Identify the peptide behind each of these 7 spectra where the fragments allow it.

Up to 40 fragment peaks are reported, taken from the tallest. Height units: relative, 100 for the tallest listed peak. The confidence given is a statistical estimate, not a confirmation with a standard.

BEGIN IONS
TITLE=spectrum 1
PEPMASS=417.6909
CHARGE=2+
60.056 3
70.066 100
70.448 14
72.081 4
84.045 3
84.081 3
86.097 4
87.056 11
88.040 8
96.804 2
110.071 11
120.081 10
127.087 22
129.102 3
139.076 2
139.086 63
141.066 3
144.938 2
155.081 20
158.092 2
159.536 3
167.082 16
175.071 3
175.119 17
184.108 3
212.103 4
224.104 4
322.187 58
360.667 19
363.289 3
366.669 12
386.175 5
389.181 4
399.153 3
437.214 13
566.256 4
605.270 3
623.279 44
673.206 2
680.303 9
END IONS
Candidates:
- [Carbamidomethyl]-GPGEDFR [70%]
- other [30%]
Annotation:
Imm-P	70.07
Imm-E-H2O	84.05
a1	87.06
Imm-D	88.04
Imm-F	120.08
PG-CO internal	127.09
PG internal	155.08
y1-NH3	158.09
y1	175.12
a2	184.11
b2	212.10
y2	322.19
y6²⁺	360.67
PGED internal	399.15
y3	437.21
y4	566.26
y5-H2O	605.27
y5	623.28

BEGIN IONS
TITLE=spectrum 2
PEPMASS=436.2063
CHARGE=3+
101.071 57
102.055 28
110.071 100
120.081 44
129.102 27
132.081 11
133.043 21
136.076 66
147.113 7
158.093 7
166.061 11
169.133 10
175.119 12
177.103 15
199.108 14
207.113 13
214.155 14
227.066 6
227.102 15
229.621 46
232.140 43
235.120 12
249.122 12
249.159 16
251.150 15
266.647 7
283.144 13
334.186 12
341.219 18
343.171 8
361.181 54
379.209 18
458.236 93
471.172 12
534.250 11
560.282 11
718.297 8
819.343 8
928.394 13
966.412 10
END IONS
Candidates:
- [Carbamidomethyl]-ALHPEEDPEGR [55%]
- ALH[Carbamidomethyl]PEEDPEGR [20%]
- other [25%]
These differ only in where the modification sits.
Annotation (first sequence):
a1	101.07
Imm-E	102.06
Imm-H	110.07
y1-NH3	158.09
y1	175.12
PE-CO internal	199.11
a2	214.16
PE internal	227.10
y4²⁺	229.62
y2	232.14
HP internal	235.12
LH internal	251.15
y3-H2O	343.17
y3	361.18
b3	379.21
y4	458.24
PEED internal	471.17
y8	928.39

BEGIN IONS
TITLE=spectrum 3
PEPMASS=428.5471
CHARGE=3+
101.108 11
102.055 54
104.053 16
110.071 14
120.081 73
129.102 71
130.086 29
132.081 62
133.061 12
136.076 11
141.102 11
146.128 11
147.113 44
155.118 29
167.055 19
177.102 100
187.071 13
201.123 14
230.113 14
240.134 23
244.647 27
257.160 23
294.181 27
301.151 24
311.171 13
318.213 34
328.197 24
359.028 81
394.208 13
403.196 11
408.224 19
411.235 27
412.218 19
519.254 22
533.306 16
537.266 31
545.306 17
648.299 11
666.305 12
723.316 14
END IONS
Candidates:
- [Carbamidomethyl]-FKDLGEENFK [55%]
- FK[Carbamidomethyl]DLGEENFK [10%]
- FKD[Carbamidomethyl]LGEENFK [5%]
- other [30%]
These differ only in where the modification sits.
Annotation (first sequence):
Imm-K	101.11
Imm-E	102.06
Imm-F	120.08
y1-H2O	129.10
y1-NH3	130.09
y1	147.11
a1	177.10
y2	294.18
b5-NH3²⁺	301.15
y3	408.22
y4-H2O	519.25
y4	537.27
y5-H2O	648.30
y5	666.31

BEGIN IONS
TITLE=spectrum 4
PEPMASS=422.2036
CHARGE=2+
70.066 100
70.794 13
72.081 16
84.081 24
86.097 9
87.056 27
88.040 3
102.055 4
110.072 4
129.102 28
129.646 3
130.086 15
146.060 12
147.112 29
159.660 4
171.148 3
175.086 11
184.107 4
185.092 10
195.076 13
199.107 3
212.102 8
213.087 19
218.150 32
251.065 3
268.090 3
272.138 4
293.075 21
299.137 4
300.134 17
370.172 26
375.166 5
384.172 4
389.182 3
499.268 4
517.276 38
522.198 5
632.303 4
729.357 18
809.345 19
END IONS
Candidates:
- NPDPW[Oxidation]AK [40%]
- NPDP[Oxidation]WAK [35%]
- other [25%]
These differ only in where the modification sits.
Annotation (first sequence):
Imm-P	70.07
Imm-K-NH3	84.08
a1	87.06
Imm-D	88.04
y1-H2O	129.10
y1-NH3	130.09
y1	147.11
a2	184.11
PD-CO internal	185.09
b2-NH3	195.08
b2	212.10
PD internal	213.09
y2	218.15
PW[Oxidation]-CO internal	272.14
a3	299.14
PW[Oxidation] internal	300.13
y4-H2O	499.27
y4	517.28
y5	632.30
y6	729.36

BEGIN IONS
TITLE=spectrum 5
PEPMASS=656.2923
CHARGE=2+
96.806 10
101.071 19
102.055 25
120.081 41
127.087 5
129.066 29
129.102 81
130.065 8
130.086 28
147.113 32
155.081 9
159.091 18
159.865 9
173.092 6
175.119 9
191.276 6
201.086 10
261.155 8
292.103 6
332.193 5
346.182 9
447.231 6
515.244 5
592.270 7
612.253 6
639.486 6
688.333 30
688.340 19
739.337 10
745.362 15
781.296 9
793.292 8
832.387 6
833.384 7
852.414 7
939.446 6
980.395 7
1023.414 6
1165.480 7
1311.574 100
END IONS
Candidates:
- GAEDSLADQAANK with a sodium ion in place of a proton (+21.982 Da); the site is not settled [90%]
Protein: Serum amyloid A-2 protein (SAA2, P0DJI9) | Residues: 90-102 | Protein's organism: Homo sapiens
Annotation:
a2	101.07
Imm-E	102.06
b2	129.07
y1-H2O	129.10
y1-NH3	130.09
y1	147.11
y2	261.16
y3	332.19
y11²⁺	592.27
y7	739.34
b8	781.30
y8	852.41
y9	939.45
b10	980.40
b12	1165.48
prec	1311.57

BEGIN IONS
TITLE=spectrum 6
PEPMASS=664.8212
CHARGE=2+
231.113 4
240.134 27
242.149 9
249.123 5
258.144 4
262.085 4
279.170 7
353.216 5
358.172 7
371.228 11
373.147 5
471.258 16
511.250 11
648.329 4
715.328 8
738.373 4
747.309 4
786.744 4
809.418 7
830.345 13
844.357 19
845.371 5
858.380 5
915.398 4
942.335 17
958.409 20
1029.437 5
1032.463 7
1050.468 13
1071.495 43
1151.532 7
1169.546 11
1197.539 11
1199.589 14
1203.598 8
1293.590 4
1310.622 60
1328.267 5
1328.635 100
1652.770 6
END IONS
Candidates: unassigned

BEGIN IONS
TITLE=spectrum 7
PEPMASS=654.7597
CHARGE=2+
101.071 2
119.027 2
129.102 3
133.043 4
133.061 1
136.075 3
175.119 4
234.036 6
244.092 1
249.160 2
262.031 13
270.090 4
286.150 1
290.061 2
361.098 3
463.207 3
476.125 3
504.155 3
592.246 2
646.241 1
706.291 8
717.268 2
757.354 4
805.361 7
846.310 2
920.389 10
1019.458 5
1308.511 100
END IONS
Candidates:
- M[Oxidation]C[Carbamidomethyl]VD[Dehydrated]VNEC[Carbamidomethyl]QR [35%]
- other [65%]
Annotation:
Imm-Q	101.07
Imm-C(cam)	133.04
y1	175.12
y2-NH3	286.15
b2-H2O	290.06
y3	463.21
b4	504.16
y4	592.25
prec-NH3²⁺	646.24
y5	706.29
b6	717.27
y6	805.36
b7	846.31
prec	1308.51

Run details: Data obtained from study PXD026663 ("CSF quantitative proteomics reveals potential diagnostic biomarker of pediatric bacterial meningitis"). Species: Homo sapiens. The digesting enzyme was trypsin. Instrument of acquisition: Q Exactive. The peak lists were processed by MaxQuant, which moves fragments of known charge to their 1+ m/z.